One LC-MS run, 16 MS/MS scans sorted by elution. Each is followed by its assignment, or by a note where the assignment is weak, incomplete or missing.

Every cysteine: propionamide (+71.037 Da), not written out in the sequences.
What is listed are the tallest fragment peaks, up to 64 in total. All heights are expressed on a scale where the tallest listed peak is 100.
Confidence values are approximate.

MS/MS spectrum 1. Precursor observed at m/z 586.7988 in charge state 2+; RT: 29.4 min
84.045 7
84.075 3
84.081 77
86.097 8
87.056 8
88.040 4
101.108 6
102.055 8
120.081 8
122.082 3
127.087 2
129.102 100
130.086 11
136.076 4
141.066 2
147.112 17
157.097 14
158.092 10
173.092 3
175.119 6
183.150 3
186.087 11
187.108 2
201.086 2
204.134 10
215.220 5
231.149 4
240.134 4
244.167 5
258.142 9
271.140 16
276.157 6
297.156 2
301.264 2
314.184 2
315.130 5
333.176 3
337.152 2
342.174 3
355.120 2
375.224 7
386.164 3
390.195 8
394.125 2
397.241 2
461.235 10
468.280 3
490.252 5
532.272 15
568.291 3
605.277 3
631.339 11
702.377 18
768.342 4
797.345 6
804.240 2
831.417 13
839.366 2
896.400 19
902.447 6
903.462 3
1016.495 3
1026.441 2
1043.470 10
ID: GVNAEAVAAGEGK (prob. 99%)
Annotated peaks: 129.10: a2 | 84.08: imm K-NH3 | 702.38: y8 | 147.11: y1 | 271.14: b3 | 532.27: y6 | 157.10: b2 | 831.42: y9 | 631.34: y7 | 130.09: y1-NH3 | 186.09: int NA | 204.13: y2 | 158.09: int NA-CO | 461.24: y5 | 390.20: y4 | 102.06: imm E | 87.06: imm N | 84.05: imm E-H2O | 101.11: imm K | 902.45: y10 | 315.13: int NAE | 1016.50: y11 | 342.17: b4 | 333.18: y3 | 173.09: int AE-CO | 386.16: int NAEA | 314.18: a4 | 187.11: y2-NH3 | 201.09: int AE

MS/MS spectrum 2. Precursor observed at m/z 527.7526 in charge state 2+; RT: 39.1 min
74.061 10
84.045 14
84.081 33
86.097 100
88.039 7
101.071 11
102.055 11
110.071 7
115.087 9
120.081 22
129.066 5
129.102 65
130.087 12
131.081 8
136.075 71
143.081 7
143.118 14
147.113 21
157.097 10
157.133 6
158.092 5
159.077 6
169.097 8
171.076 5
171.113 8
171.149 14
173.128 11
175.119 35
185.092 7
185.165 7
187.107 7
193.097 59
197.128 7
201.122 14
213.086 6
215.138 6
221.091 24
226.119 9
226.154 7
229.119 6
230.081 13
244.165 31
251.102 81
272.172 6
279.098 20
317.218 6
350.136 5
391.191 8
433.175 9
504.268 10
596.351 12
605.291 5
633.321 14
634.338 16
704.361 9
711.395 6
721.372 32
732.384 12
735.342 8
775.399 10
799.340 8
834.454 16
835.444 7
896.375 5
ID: DYAVDM[+15.9949]VPK with an M+1 precursor (prob. 75%) or something unlisted (prob. 25%)
Annotated peaks: 251.10: a2 | 136.08: imm Y | 129.10: y1-H2O | 84.08: imm K-NH3 | 244.17: y2 | 147.11: y1 | 279.10: b2 | 130.09: y1-NH3 | 775.40: y7 | 433.18: int AVDM[+15.9949] | 704.36: y6 | 88.04: a1 | 226.15: y2-H2O | 350.14: b3 | 605.29: y5

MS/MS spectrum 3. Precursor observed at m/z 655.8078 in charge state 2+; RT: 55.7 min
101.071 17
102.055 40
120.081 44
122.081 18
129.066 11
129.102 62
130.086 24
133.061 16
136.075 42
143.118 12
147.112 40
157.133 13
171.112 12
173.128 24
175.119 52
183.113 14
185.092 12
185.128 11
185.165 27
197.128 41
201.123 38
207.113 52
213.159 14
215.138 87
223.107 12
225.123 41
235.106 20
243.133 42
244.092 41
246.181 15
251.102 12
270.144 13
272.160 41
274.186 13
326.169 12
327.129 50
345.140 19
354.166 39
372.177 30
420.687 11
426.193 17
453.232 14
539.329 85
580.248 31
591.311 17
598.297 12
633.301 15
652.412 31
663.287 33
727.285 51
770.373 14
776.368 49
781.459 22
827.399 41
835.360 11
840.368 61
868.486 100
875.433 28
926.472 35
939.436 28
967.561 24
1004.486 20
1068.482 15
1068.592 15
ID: ELEVLM[+15.9949]M[+31.9898]QNR (prob. 85%) or something unlisted (prob. 15%)
Annotated peaks: 215.14: a2 | 840.37: y6 | 175.12: y1 | 727.29: y5 | 776.37: y6-CH4SO | 243.13: b2 | 225.12: b2-H2O | 102.06: a1 | 354.17: b3-H2O | 663.29: y5-CH4SO | 580.25: y4 | 372.18: b3 | 875.43: y7-CH4SO | 939.44: y7 | 1004.49: y8-CH4SO | 101.07: imm Q | 1068.48: y8 | 453.23: b4-H2O | 420.69: y6++

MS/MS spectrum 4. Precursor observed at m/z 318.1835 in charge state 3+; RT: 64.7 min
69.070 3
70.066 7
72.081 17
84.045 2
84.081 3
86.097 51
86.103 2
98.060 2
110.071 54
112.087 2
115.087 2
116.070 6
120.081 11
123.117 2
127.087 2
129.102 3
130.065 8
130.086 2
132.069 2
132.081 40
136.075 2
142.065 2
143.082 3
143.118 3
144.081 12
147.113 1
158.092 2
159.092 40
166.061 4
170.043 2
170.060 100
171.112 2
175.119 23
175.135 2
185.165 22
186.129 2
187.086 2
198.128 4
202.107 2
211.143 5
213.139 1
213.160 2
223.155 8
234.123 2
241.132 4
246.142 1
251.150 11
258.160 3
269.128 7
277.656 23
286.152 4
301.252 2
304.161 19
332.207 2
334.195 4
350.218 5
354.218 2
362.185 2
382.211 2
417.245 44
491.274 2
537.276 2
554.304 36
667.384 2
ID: WVIHVE[+14.0157]R (prob. 30%) or something unlisted (prob. 70%)
Annotated peaks: 110.07: imm H | 86.10: imm L/I | 417.25: y3 | 159.09: imm W | 554.30: y4 | 277.66: y4++ | 175.12: y1 | 185.17: int VI-CO | 72.08: imm V | 251.15: int IH | 223.16: int IH-CO | 350.22: int VIH | 334.20: y5++ | 286.15: b2 | 258.16: a2 | 213.16: int VI | 667.38: y5 | 537.28: y4-NH3 | 158.09: y1-NH3 | 112.09: imm R-NH3

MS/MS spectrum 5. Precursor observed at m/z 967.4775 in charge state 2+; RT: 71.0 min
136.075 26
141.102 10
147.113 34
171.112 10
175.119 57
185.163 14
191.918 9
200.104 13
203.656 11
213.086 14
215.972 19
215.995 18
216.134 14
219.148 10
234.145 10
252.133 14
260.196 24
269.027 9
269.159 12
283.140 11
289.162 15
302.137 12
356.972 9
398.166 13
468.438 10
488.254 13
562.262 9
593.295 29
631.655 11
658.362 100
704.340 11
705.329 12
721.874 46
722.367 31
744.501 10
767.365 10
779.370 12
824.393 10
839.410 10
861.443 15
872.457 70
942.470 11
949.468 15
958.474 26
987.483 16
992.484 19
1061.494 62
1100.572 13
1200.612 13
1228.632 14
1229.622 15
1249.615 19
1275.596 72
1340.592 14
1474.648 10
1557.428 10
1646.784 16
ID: FVEDGREIDVDAVAQGGR with an M+1 precursor (prob. 99%)
Annotated peaks: 658.36: y7 | 1275.60: b11 | 872.46: y9 | 1061.49: b9 | 175.12: y1 | 721.87: y14++ | 958.47: p-NH3++ | 987.48: y10 | 1229.62: y12 | 289.16: y3 | 1100.57: y11 | 200.10: int AQ | 488.25: y5 | 779.37: y15++ | 704.34: b6 | 219.15: a2 | 171.11: int AV

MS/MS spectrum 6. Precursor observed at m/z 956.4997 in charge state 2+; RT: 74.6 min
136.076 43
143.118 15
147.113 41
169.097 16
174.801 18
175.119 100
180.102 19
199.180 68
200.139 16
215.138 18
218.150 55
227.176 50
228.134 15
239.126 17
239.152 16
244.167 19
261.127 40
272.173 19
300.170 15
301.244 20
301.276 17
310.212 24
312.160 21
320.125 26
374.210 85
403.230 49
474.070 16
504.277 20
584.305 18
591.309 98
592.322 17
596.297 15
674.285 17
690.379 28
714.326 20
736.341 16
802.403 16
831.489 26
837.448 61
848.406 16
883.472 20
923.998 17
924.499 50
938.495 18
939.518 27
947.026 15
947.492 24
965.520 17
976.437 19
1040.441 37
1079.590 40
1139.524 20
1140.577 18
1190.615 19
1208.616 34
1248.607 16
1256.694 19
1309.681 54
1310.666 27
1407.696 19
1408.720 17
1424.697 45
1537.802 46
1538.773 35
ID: LLM[+15.9949]LDTENKFVSTGQAK with an M+1 precursor (prob. 99%)
Annotated peaks: 591.31: y6 | 374.21: b3 | 199.18: a2 | 837.45: y8 | 218.15: y2 | 1309.68: y12 | 924.50: p-CH4SO++ isotope | 227.18: b2 | 403.23: y4 | 1537.80: y14 | 1424.70: y13 | 147.11: y1 | 261.13: int LM[+15.9949] | 1079.59: y10 | 1208.62: y11 | 690.38: y7 | 947.49: p-NH3++ | 310.21: b3-CH4SO | 504.28: y5 | 1256.69: b11-CH4SO | 1190.62: y11-H2O | 584.31: b5-H2O | 924.00: p-CH4SO++ | 200.14: y2-H2O | 596.30: y11-NH3++

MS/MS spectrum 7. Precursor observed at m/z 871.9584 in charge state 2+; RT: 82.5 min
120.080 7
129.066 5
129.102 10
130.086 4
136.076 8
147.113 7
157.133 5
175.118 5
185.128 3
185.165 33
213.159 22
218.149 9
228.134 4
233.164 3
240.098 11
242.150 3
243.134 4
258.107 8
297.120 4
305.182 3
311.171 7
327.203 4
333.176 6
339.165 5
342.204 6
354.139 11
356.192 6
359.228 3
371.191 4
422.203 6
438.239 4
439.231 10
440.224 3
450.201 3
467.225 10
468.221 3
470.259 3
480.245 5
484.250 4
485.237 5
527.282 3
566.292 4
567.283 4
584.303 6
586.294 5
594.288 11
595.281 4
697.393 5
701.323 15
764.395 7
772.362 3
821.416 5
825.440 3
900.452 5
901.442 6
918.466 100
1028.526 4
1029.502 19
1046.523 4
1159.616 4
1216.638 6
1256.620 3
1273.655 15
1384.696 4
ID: unknown

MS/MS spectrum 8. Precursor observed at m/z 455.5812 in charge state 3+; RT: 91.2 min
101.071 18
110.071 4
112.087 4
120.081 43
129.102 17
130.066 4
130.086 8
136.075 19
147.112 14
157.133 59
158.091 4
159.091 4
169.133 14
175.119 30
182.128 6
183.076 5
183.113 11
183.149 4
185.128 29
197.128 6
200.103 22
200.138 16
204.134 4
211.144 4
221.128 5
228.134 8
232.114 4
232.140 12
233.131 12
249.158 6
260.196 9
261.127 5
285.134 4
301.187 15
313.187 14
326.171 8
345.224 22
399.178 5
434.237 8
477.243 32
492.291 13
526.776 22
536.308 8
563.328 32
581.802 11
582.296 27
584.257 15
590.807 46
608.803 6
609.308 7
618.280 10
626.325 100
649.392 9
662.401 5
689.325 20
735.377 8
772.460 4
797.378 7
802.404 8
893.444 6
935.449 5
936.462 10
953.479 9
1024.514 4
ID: IAQVPVGDAFLGR with a sodium ion in place of a proton (+21.982 Da) (unlocalised) (prob. 90%)
Annotated peaks: 626.33: y12++ | 157.13: a2 | 590.81: y11++ | 120.08: imm F | 477.24: y9++ | 563.33: y5 | 175.12: y1 | 185.13: b2 | 582.30: y11-NH3++ | 526.78: y10++ | 200.10: int AQ | 345.22: y3 | 101.07: imm Q | 200.14: int QV-CO | 313.19: b3 | 169.13: int VP-CO | 492.29: y4 | 232.14: y2 | 581.80: y11-H2O++ | 953.48: y9 | 228.13: int QV | 802.40: b8 | 197.13: int VP | 112.09: imm R-NH3 | 158.09: y1-NH3

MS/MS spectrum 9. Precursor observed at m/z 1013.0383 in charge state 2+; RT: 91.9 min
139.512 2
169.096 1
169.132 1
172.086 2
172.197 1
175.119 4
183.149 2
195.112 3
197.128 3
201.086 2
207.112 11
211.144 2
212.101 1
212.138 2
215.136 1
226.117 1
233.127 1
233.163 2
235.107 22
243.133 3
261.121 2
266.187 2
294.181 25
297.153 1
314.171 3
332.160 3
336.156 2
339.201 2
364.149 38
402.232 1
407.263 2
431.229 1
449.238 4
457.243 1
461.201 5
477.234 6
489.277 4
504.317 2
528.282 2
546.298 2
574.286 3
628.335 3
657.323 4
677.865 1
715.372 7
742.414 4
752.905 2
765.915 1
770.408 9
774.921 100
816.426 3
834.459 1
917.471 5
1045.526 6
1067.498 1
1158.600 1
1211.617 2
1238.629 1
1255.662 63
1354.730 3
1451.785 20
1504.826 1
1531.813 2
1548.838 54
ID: not identified

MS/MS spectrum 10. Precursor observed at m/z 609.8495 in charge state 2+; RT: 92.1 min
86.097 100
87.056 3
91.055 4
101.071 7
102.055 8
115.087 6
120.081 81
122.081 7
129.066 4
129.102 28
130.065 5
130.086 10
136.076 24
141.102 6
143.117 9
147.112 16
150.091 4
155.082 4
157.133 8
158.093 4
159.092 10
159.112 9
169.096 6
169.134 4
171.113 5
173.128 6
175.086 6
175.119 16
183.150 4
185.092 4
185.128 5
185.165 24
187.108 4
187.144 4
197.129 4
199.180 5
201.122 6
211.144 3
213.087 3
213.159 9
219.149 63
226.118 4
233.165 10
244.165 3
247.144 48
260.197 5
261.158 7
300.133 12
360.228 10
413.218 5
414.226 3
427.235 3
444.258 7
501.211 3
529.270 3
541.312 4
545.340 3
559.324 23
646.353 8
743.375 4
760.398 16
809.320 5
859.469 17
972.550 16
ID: VFLVNSPW[+15.9949]IK (prob. 65%) or VFLVNSP[+15.9949]WIK (prob. 10%) or something unlisted (prob. 25%)
The site of the modification is ambiguous.
Annotated peaks, assuming the first: 86.10: imm L/I | 120.08: imm F | 219.15: a2 | 247.14: b2 | 129.10: y1-H2O | 185.17: int LV-CO | 559.32: y4 | 859.47: y7 | 147.11: y1 | 760.40: y6 | 972.55: y8 | 300.13: int PW[+15.9949] | 360.23: b3 | 233.17: int FL-CO | 130.09: y1-NH3 | 159.09: imm W | 213.16: int LV | 646.35: y5 | 444.26: y3-H2O | 261.16: int FL | 413.22: int PW[+15.9949]I | 260.20: y2 | 185.09: int SP | 541.31: y4-H2O | 743.38: y6-NH3 | 501.21: int NSPW[+15.9949] | 87.06: imm N

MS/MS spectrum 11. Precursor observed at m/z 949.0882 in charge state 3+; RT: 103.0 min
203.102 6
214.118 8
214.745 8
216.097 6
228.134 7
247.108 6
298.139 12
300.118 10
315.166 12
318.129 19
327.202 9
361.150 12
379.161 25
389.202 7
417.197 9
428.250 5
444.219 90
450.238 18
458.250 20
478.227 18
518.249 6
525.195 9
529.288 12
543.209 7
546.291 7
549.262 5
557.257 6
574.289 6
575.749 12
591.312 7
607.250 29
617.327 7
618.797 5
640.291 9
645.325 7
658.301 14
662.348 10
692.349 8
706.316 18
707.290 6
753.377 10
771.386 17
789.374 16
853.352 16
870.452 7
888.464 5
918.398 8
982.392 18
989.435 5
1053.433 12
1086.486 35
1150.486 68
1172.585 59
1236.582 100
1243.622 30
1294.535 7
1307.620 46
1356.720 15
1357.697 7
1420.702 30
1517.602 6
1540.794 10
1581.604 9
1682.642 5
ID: TTDVTGTIVQFTGDDGSPAEM[+15.9949]VM[+31.9898]PGDR (prob. 90%)
Annotated peaks: 444.22: y4 | 1150.49: y10 | 1086.49: y10-CH4SO | 607.25: y5 | 318.13: b3 | 706.32: y6 | 982.39: y8 | 771.39: b8-H2O | 853.35: y7 | 658.30: b7-H2O | 298.14: int PAE | 1053.43: y9 | 575.75: y10++ | 300.12: b3-H2O | 1581.60: y15 | 417.20: b4 | 918.40: y8-CH4SO | 1294.54: y12 | 389.20: a4 | 870.45: b9-H2O | 203.10: b2 | 557.26: b6-H2O | 518.25: b5 | 989.44: y9-CH4SO | 1682.64: y16 | 888.46: b9

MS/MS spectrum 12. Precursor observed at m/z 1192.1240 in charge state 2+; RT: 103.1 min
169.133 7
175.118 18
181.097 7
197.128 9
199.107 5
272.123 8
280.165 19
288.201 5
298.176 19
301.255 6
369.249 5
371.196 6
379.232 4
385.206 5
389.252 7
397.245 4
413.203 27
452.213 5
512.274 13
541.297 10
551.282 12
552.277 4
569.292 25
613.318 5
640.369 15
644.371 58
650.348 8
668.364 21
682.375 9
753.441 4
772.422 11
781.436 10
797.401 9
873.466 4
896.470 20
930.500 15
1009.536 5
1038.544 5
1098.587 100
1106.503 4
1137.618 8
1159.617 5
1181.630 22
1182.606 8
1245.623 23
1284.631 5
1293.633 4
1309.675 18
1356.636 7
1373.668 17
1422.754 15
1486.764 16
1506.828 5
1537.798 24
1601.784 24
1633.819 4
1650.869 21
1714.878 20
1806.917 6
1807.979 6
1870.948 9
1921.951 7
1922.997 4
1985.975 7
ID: VPTVDGVIDLQM[+15.9949]PAGTQPGTTLR with an M+1 precursor (prob. 99%)
Annotated peaks: 1098.59: y11 | 644.37: y6 | 413.20: int PTVD | 569.29: b6 | 1601.78: y15 | 1537.80: y15-CH4SO | 1245.62: y12 | 1181.63: y12-CH4SO | 1650.87: y16-CH4SO | 668.36: b7 | 1714.88: y16 | 896.47: b9 | 298.18: b3 | 280.17: b3-H2O | 1309.68: y13-CH4SO | 175.12: y1 | 1373.67: y13 | 1486.76: y14 | 640.37: a7 | 930.50: y9 | 512.27: b5 | 551.28: b6-H2O | 772.42: y7 | 541.30: a6 | 781.44: b8 | 197.13: b2 | 1870.95: y18 | 1182.61: p-H2O++ | 272.12: int VDG | 650.35: b7-H2O | 1137.62: b11 | 169.13: a2 | 389.25: y3 | 1985.98: y19 | 181.10: int PT-H2O | 1356.64: y13-NH3 | 369.25: a4 | 1284.63: b12 | 385.21: int DGVI | 288.20: y2 | 1009.54: b10 | 199.11: int PT | 1159.62: p-CH4SO++ | 397.25: b4 | 873.47: y8 | 552.28: int PAGTQP | 379.23: b4-H2O

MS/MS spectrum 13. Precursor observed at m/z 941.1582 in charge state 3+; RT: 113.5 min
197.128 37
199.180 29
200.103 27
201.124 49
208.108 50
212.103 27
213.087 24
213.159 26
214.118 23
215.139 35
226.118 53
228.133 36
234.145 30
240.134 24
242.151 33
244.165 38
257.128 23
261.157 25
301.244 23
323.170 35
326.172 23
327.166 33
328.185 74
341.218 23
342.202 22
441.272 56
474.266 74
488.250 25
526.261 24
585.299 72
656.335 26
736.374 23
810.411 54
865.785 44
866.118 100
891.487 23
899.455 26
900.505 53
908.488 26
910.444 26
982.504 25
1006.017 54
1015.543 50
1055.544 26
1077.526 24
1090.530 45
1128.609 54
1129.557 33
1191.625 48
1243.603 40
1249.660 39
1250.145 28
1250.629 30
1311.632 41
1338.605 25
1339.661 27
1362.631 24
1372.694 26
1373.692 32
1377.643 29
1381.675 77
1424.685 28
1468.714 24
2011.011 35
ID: GPAPPQYVPTQAQLDELDGGRLELQK with an M+1 precursor (prob. 60%) or something unlisted (prob. 40%)
Annotated peaks: 1006.02: y18++ | 1128.61: y10 | 810.41: b8 | 900.51: y8 | 226.12: b3 | 208.11: b3-H2O | 1015.54: y9 | 1249.66: y22++ | 323.17: b4 | 2011.01: y18 | 1373.69: y25-NH3++ | 1055.54: y19++ | 1372.69: y12

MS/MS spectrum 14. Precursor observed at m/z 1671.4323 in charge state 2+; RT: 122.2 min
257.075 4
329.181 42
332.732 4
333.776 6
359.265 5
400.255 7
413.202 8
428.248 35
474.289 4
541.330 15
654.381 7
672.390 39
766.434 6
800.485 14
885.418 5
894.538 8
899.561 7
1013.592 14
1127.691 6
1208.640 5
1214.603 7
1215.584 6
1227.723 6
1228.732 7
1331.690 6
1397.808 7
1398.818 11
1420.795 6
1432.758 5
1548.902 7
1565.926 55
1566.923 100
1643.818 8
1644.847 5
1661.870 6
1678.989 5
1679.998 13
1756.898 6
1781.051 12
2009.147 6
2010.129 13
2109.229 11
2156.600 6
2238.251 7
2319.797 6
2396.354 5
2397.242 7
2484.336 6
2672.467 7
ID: TNIVIQSTSGTEVTQTIPAGLTINVKPTDVIK with an M+3 precursor (prob. 80%) or TNIVIQSTSGTEVTQ[+0.9840]TIPAGLTINVKPTDVIK with an M+2 precursor (prob. 5%) or something unlisted (prob. 15%)
The extra dalton could be deamidation or an isotope peak.
Annotated peaks, assuming the first: 1566.92: y15 isotope | 1565.93: y15 | 329.18: b3 | 672.39: y6 | 428.25: b4 | 541.33: b5 | 800.49: y7 | 1013.59: y9 | 1680.00: y16 isotope | 1398.82: y13 isotope | 413.20: int PTDV | 1643.82: b16-NH3 | 400.26: a4 | 654.38: y6-H2O | 1214.60: b12-NH3 | 1228.73: y11 isotope | 1548.90: y15-NH3 | 899.56: y8 | 1397.81: y13 | 1227.72: y11 | 2009.15: y19 | 1756.90: b17-NH3 | 1678.99: y16 | 359.27: y3 | 474.29: y4

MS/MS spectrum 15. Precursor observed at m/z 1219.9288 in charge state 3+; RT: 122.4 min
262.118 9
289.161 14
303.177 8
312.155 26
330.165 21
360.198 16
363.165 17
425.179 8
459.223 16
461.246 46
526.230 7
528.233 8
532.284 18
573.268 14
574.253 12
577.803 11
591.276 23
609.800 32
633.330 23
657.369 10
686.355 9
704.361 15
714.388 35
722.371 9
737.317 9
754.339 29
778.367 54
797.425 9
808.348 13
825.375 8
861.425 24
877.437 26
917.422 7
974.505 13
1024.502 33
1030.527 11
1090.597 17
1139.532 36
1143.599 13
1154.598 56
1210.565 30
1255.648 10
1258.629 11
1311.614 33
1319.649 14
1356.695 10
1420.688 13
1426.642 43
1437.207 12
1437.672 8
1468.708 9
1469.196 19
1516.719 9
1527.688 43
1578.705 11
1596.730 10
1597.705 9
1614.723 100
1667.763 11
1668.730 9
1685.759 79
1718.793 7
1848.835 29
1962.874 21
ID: TLSSYGLPVADEKNFILDEETTPM[+31.9898]IM[+15.9949]GPVSAQR (prob. 20%) or TLSSYGLP[+15.9949]VADEKNFILDEETTPM[+31.9898]IMGPVSAQR (prob. 10%) or something unlisted (prob. 70%)
The site of the modification is ambiguous.
Annotated peaks, assuming the first: 461.25: y4 | 714.39: y7 | 861.43: y8 | 591.28: b6-H2O | 704.36: b7-H2O | 974.51: y9 | 657.37: y6 | 797.43: y8-CH4SO | 1516.72: y27-NH3++ | 1468.71: y26++ | 722.37: b7 | 303.18: y2

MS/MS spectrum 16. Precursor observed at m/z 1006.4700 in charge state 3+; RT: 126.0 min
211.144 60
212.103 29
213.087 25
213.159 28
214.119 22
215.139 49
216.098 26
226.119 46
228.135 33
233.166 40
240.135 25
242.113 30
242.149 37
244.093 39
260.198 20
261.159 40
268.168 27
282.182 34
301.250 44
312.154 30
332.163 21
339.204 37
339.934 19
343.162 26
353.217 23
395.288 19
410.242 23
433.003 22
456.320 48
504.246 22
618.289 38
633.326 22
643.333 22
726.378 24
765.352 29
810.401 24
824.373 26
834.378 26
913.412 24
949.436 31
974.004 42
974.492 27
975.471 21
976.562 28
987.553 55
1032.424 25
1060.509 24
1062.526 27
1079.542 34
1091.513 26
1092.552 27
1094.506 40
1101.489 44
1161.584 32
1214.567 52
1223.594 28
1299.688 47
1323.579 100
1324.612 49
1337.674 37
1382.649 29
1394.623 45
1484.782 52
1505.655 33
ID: GTTTGYDQAIALPALQAGGDESLFNENNK and a sodium ion in place of a proton (+21.982 Da), position not fixed by the fragments (prob. 40%) or something unlisted (prob. 60%)
Annotated peaks: 1323.58: y12 | 1214.57: b12 | 1394.62: y13 | 1101.49: b11 | 1094.51: y9 | 261.16: y2 | 618.29: y5 | 282.18: int ALP | 1505.66: y14-NH3 | 242.11: b3-H2O | 1382.65: b14 | 765.35: y6 | 343.16: b4-H2O | 410.24: int PALQ | 353.22: int ALPA | 504.25: y4

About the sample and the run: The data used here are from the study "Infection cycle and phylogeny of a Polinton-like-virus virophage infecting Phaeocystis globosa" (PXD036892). Viral lysates: SDS lysis, SDS-PAGE and in-gel trypsin digestion, 60 min gradient. Cells: SDS lysis, bead beating and sonication, S-Trap in-solution trypsin digestion, 120 min gradient. Nano-LC-MS/MS on Q Exactive Plus or HF, positive mode, data-dependent HCD. The sample: method: Q Exactive HF. Protein digestion was performed with trypsin. Spectra were acquired by HCD fragmentation.